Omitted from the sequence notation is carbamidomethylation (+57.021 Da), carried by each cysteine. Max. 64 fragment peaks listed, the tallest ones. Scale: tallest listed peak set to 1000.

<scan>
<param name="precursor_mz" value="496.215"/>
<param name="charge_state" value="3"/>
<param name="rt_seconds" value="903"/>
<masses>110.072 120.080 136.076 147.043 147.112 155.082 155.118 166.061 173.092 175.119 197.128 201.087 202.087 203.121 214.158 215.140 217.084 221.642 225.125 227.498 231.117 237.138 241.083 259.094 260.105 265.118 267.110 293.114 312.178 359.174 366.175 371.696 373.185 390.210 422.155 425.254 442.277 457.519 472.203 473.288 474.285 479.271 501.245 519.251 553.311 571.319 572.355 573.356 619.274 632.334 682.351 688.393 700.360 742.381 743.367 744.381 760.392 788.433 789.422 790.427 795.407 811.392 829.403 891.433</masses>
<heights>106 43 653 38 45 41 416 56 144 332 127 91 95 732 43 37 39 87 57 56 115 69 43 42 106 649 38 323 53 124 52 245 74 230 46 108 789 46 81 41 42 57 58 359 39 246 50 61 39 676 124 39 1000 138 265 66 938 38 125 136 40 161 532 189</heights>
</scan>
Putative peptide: VHELCDNFCHR, probability 90%
Cleavages seen: 7 of 10; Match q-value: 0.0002; Residues whose order the peaks leave open: V1-H2, C5-N7
Peak identities: 175.119 y1 | 110.072 imm(H) | 472.203 y3 | 237.138 b2 | 479.271 b4 | 312.178 y2 | 366.175 b3 | 120.080 imm(F) | 619.274 y4
Probably co-isolated: VMQLESQR (2+, m/z 495.76): 231.117 b2 | 359.174 b3 | 390.210 y3 | 519.251 y4 | 632.334 y5 | 760.392 y6 | 891.433 y7

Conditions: Sampled organism(s): Bos taurus. Experimental condition: strain: Holstein; material: rumen epithelium. Digestion enzyme: trypsin. MS/MS on Q Exactive HF, fragmentation by HCD.